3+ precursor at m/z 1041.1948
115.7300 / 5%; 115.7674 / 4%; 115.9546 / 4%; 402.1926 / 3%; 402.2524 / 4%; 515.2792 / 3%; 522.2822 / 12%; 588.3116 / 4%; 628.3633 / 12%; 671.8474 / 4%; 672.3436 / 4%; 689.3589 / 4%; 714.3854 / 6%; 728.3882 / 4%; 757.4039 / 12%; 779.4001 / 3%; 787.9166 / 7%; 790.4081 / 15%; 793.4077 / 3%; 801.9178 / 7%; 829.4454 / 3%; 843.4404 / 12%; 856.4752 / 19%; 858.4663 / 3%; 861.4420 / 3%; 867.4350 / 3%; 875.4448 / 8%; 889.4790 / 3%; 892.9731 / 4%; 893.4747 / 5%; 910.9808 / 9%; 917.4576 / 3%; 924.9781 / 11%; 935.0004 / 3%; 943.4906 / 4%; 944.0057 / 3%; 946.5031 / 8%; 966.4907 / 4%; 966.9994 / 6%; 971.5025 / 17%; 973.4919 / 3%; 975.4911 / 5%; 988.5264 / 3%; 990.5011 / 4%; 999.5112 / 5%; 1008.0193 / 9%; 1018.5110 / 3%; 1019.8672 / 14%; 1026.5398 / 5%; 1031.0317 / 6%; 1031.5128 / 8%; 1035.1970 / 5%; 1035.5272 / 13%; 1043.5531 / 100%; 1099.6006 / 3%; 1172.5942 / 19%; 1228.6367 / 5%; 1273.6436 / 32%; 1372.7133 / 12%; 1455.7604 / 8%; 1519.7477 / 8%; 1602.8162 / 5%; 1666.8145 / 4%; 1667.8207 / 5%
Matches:
  MNKILEVDRENLFM[Oxidation]VTEPGVTTGEVQR, probability 99%
Modified residues: oxidation on M14 | Calculated mass: 3120.5584 Da | Bond coverage: 16 of 26 | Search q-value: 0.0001 | Protein: FAD-binding protein (GFC01_11545, A0A6N7IS55) | Observed mass: 3120.563 Da | Order not shown by the fragments: M1-D8, G23-E24, V25-R27
Peak identities: 402.2524 = y3, 588.3116 = y5, 689.3589 = y6, 790.4081 = y7, 889.4790 = y8, 946.5031 = y9, 1043.5531 = y10, 522.2822 = y10^2, 1172.5942 = y11, 1273.6436 = y12, 1372.7133 = y13, 1519.7477 = y14, 1666.8145 = y15, 943.4906 = b8, 1099.6006 = b9, 1228.6367 = b10, 671.8474 = b11^2, 1455.7604 = b12, 728.3882 = b12^2, 1602.8162 = b13, 801.9178 = b13^2, 875.4448 = b14^2, 924.9781 = b15^2, 975.4911 = b16^2, 672.3436 = y6-17, 1026.5398 = y10-17, 793.4077 = b13-17^2, 966.4907 = b16-18^2, 966.9994 = b16-17^2, 1031.5128 = b17-17^2, 1019.8672 = prec-64^3, 1035.1970 = prec-18^3, 1035.5272 = prec-17^3, 1667.8207 = y15 13C

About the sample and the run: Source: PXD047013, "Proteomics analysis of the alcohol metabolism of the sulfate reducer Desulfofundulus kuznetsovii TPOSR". The sample was prepared from Desulfofundulus sp. TPOSR. Sample details: strain: TPOSR (DSM 110707); genome: GCF_011393055.1; material: cells; treatment: lactate (20 mM) as electron donor; time: mid-exponential phase. Proteolytic enzyme: trypsin. Instrument: Orbitrap Exploris 480; fragmentation: HCD.